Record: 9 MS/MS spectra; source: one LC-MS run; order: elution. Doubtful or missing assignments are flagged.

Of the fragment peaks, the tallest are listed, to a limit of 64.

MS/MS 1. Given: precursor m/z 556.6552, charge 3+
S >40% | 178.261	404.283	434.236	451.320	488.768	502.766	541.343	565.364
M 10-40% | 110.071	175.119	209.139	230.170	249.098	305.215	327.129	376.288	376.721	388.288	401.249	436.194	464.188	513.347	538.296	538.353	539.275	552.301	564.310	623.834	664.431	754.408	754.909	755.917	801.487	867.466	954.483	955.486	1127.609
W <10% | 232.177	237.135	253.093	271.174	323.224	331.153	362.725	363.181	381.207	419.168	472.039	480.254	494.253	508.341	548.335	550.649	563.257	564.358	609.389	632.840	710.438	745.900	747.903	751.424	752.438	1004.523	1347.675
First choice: [+304.2071]-VHPNDHVNK[+304.2071] (prob. 0.99)
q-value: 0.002 | Protein match: Fumarate hydratase, mitochondrial (Fh, P97807) | Protein positions: 172-180 | Residues the ladder does not order: P3-N4
Ion assignments: y1 (451.320), y2 (565.364), y3 (664.431), y4 (801.487), y4 2+ (401.249), y7 (1127.609), y7 2+ (564.310), y8 2+ (632.840), b1 (404.283), b2 (541.343), b2 2+ (271.174), b4 (752.438), b4 2+ (376.721), b5 (867.466), b5 2+ (434.236), b6 (1004.523), b6 2+ (502.766), b7 2+ (552.301), y2-NH3 (548.335), y8-H2O 2+ (623.834), b6-NH3 2+ (494.253), a1 (376.288), a2 (513.347), parent-H2O 3+ (550.649), internal HV-CO (209.139), internal HV (237.135), internal DH (253.093), internal PND (327.129), internal HPND (464.188), internal PNDHV (563.257), Imm-H (110.071), intact tag (305.215)

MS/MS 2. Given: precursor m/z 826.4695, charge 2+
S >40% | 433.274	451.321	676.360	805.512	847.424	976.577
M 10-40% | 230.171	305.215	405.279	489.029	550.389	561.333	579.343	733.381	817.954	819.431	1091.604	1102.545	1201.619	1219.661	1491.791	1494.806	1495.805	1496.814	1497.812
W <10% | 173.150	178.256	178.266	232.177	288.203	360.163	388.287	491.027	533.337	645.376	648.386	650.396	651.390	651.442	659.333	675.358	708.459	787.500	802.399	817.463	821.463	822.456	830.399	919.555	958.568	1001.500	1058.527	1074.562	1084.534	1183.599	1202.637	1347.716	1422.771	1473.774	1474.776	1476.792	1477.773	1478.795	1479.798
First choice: [+304.2071]-QQN[+0.9840]GNPGTVK[+304.2071] (prob. 0.99)
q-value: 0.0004 | Protein match: Isoform 3 of PDZ and LIM domain protein 5 (Pdlim5, Q8CI51-3) | Protein positions: 125-134 | Residues the ladder does not order: none
Ion assignments: y1 (451.321), y2 (550.389), y3 (651.442), y4 (708.459), y5 (805.512), y6 (919.555), y7 (976.577), y8 (1091.604), y9 (1219.661), b1 (433.274), b2 (561.333), b3 (676.360), b4 (733.381), b5 (847.424), b7 (1001.500), b8 (1102.545), b9 (1201.619), y5-H2O (787.500), y7-H2O (958.568), y9-NH3 (1202.637), b3-NH3 (659.333), b5-NH3 (830.399), b8-H2O (1084.534), b9-H2O (1183.599), a1 (405.279), a2 (533.337), a5 (819.431), parent-H2O 2+ (817.463), parent-NH3 2+ (817.954), intact tag (305.215)

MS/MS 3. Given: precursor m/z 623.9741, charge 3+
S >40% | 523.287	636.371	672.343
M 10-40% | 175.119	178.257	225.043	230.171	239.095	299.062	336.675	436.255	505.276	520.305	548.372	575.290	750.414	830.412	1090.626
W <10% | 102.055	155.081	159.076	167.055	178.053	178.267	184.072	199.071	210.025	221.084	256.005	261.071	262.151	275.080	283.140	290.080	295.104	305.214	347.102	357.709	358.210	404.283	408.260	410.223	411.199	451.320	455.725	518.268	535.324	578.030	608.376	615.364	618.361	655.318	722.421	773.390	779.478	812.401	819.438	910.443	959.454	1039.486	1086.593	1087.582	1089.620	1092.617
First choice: [+304.2071]-MSINC[+57.0215]EGTPGQQSR at M+1 (prob. 0.99)
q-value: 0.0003 | Protein match: Properdin (Cfp, P11680) | Protein positions: 328-341 | Residues the ladder does not order: none
Ion assignments: y1 (175.119), y2 (262.151), y4 (518.268), y5 (575.290), y6 (672.343), y6 2+ (336.675), y7 (773.390), y8 (830.412), y9 (959.454), b1 (436.255), b2 (523.287), b3 (636.371), b4 (750.414), b5 (910.443), b6 (1039.486), y6-NH3 (655.318), y8-H2O (812.401), b2-H2O (505.276), b3-H2O (618.361), a1 (408.260), a3 (608.376), a4 (722.421), internal PG (155.081), internal GT (159.076), internal NC[+57.0215] (275.080), internal PGQ (283.140), internal C[+57.0215]E (290.080), internal C[+57.0215]EG (347.102), internal PGQQ (411.199), Imm-E (102.055), intact tag (305.214)

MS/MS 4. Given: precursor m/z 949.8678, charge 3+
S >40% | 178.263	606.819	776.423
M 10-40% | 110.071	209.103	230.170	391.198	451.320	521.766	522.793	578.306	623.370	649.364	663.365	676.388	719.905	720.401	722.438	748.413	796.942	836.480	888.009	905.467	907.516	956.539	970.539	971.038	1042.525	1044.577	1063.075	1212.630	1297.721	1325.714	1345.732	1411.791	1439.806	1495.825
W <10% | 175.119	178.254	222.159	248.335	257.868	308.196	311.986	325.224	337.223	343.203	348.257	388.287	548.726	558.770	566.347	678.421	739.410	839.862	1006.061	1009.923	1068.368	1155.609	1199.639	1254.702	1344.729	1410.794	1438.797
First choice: [+304.2071]-RAEDEHLGILGPPIHANVGDK[+304.2071] at M+1 (prob. 0.99)
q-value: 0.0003 | Protein match: Ceruloplasmin (Cp, Q61147) | Protein positions: 794-814 | Residues the ladder does not order: R1-D4, P13-I14
Ion assignments: y1 (451.320), y2 (566.347), y3 (623.370), y4 (722.438), y5 (836.480), y6 (907.516), y7 (1044.577), y7 2+ (522.793), y10 2+ (676.388), b4 (776.423), b5 (905.467), b6 (1042.525), b6 2+ (521.766), b7 (1155.609), b7 2+ (578.306), b8 (1212.630), b8 2+ (606.819), b9 (1325.714), b9 2+ (663.365), b10 (1438.797), b10 2+ (719.905), b11 (1495.825), b11 2+ (748.413), b12 2+ (796.942), b15 2+ (970.539), b16 2+ (1006.061), b17 2+ (1063.075), b11-H2O 2+ (739.410), a9 (1297.721), internal HA (209.103), internal PPI (308.196), Imm-H (110.071), b10 2+ isotope (720.401), b15 2+ isotope (971.038), b10 isotope (1439.806)

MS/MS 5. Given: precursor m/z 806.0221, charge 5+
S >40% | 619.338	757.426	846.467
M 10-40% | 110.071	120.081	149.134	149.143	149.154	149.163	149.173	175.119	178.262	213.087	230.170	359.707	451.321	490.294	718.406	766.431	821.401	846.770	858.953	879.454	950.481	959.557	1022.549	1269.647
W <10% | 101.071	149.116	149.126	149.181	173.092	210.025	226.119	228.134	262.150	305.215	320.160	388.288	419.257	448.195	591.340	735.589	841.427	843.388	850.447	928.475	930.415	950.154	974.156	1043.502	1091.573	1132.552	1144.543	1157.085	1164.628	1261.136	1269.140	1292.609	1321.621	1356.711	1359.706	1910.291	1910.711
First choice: [+304.2071]-GGAEVQIFAPDVPQMHVIDHTK[+304.2071]GEPSERESR at M+1 (prob. 0.75) / [+304.2071]-GGAEVQIFAPDVPQ[+0.9840]MHVIDHTK[+304.2071]GEPSERESR (prob. 0.10)
Ion assignments, assuming the first: y1 (175.119), y2 (262.150), y5 3+ (226.119), y12 2+ (858.953), y15 2+ (1022.549), y19 2+ (1269.140), y20 3+ (879.454), y22 3+ (950.154), b2 (419.257), b3 (490.294), b4 (619.338), b5 (718.406), b6 (846.467), b7 (959.557), y7-NH3 (843.388), y12-NH3 2+ (850.447), a4 (591.340), Imm-Q (101.071), Imm-H (110.071), Imm-F (120.081), intact tag (305.215), y22 3+ isotope (950.481), y19 2+ isotope (1269.647)

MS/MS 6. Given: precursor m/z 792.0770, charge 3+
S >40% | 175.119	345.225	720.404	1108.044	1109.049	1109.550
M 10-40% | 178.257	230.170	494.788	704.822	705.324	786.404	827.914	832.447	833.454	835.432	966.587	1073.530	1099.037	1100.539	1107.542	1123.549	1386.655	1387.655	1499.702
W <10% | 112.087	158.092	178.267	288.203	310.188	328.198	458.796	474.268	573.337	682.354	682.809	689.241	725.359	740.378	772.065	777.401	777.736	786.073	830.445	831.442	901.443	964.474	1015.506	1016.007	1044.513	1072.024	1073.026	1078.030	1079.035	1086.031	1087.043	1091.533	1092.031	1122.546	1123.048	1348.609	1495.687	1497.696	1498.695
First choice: [+304.2071]-NK[+304.2071]DTGTYEDFVEGLR, carrying a sodium ion in place of a proton (+21.982 Da) at an undetermined site (prob. 0.90)
Protein match: Myosin light chain 3 (Myl3, P09542) | Protein positions: 133-147
Ion assignments: y1 (175.119), y2 (288.203), y3 (345.225), y4 (474.268), y5 (573.337), y6 (720.404), y7 (835.432), y8 (964.474), y12 (1386.655), b3 2+ (494.788), b9 2+ (827.914), b10 2+ (901.443), b12 2+ (1015.506), y1-NH3 (158.092), y3-NH3 (328.198), parent-H2O 3+ (786.073), parent-NH3 3+ (786.404), Imm-R-NH3 (112.087), b12 2+ isotope (1016.007), y12 isotope (1387.655)

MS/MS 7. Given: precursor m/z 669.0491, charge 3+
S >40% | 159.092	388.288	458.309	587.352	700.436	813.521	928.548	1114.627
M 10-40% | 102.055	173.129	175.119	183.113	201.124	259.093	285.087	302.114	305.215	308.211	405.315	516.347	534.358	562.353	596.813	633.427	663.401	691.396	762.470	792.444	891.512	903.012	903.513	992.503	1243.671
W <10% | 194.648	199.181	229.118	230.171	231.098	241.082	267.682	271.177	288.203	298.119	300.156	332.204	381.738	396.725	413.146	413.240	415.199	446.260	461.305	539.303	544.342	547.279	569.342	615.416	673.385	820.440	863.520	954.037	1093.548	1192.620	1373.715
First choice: VTK[+304.2071]EEWDIIEGLIR (prob. 0.99)
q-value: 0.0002 | Protein match: 2,4-dienoyl-CoA reductase [(3E)-enoyl-CoA-producing], mitochondrial (Decr1, Q9CQ62) | Protein positions: 317-330 | Residues the ladder does not order: V1-T2, G11-L12
Ion assignments: y1 (175.119), y2 (288.203), y4 (458.309), y5 (587.352), y6 (700.436), y7 (813.521), y8 (928.548), y9 (1114.627), y10 (1243.671), y12 2+ (903.012), b2 (201.124), b3 (633.427), b4 (762.470), b4 2+ (381.738), b5 (891.512), b5 2+ (446.260), b6 2+ (539.303), b7 (1192.620), b7 2+ (596.813), y2-NH3 (271.177), y5-H2O (569.342), b2-H2O (183.113), b3-H2O (615.416), b3-H2O 2+ (308.211), a2 (173.129), a5 (863.520), internal DI (229.118), internal EE-CO (231.098), internal EE-H2O (241.082), internal EE (259.093), internal IEG (300.156), internal WD (302.114), internal IIEG (413.240), internal WDI (415.199), internal TK[+304.2071]-H2O (516.347), internal TK[+304.2071] (534.358), internal K[+304.2071]E-H2O (544.342), internal K[+304.2071]E (562.353), internal TK[+304.2071]E (663.401), internal K[+304.2071]EE-H2O (673.385), internal K[+304.2071]EE (691.396), internal TK[+304.2071]EE (792.444), Imm-E (102.055), Imm-W (159.092), intact tag (305.215), y12 2+ isotope (903.513)

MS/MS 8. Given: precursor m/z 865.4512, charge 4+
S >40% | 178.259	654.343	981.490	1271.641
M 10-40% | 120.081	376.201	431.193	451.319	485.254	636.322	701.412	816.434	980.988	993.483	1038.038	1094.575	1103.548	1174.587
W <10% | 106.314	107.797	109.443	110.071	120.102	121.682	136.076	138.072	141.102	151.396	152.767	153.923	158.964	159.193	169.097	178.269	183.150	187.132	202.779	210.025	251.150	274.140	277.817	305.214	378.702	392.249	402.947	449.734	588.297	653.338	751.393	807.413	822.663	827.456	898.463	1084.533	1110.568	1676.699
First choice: [+304.2071]-SFDPFADASK[+304.2071]GDDLLPAGTEDYIHIR (prob. 0.90)
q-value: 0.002 | Protein match: Eukaryotic translation initiation factor 1 (Eif1, P48024) | Protein positions: 9-34 | Residues the ladder does not order: F2-D3, A6-D7, A8-D13, G18-E20, Y22-R26
Ion assignments: y5 (701.412), y6 (816.434), y9 (1103.548), y10 (1174.587), y11 (1271.641), y11 2+ (636.322), b1 (392.249), b3 (654.343), b4 (751.393), b5 (898.463), b7 (1084.533), b13 2+ (981.490), b14 2+ (1038.038), b15 2+ (1094.575), internal PA-CO (141.102), internal PA (169.097), internal IH (251.150), internal DPFA (431.193), Imm-H (110.071), Imm-F (120.081), Imm-Y (136.076), intact tag (305.214)

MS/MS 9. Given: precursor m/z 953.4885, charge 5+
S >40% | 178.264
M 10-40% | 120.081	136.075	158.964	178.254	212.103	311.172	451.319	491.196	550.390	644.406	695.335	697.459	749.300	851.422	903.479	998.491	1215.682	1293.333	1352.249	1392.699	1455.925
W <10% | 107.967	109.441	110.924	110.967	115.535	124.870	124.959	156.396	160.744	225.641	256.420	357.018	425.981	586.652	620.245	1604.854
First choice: [+304.2071]-M[+15.9949]NEVGFYEPFMDEPNVIPNK[+304.2071]PYTEEELVEFVK[+304.2071] at M+1 (prob. 0.30) / [+304.2071]-M[+15.9949]NEVGFYEPFMDEPN[+0.9840]VIPNK[+304.2071]PYTEEELVEFVK[+304.2071] (prob. 0.25)
Ion assignments, assuming the first: y1 (451.319), y2 (550.390), y3 (697.459), y15 2+ (1215.682), b3 (695.335), b5 (851.422), b6 (998.491), internal PNV (311.172), internal PFMD (491.196), internal PNK[+304.2071] (644.406), internal PYTEEE (749.300), Imm-F (120.081), Imm-Y (136.075)

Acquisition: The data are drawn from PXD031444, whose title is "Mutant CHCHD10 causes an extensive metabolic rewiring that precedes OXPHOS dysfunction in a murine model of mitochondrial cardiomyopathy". The sample analysed here came from Mus musculus. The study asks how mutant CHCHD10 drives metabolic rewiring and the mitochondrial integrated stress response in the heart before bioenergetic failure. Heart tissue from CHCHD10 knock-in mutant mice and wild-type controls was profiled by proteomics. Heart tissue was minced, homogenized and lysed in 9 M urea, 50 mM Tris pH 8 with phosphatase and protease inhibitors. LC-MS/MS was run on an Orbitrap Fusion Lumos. Sample conditions: material: heart. Digestion of the proteins employed trypsin. Spectra from Orbitrap Fusion Lumos, fragmentation method HCD.